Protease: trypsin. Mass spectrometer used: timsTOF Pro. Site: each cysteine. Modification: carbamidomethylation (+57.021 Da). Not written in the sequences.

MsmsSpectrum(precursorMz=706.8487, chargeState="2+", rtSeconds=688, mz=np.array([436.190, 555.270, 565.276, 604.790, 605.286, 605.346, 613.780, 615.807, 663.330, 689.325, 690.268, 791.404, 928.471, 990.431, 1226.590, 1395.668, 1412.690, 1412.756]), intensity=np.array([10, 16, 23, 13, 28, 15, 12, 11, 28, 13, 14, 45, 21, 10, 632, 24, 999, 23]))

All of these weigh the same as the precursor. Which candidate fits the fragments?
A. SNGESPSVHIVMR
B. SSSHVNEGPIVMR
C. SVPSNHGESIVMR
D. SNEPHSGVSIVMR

Answer: C (SVPSNHGESIVMR). Count of matched b and y ions: 1 for A, 1 for B, 6 for C and 2 for D.

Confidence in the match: confident, 99%
Assignments:
mz,ion
605.346,y5+
791.404,y7+
928.471,y8+
565.276,y10++
1226.590,y11+
663.330,y12++
604.790,y11-H2O++
605.286,y11-NH3++
1412.690,parent+
436.190,PSNH internal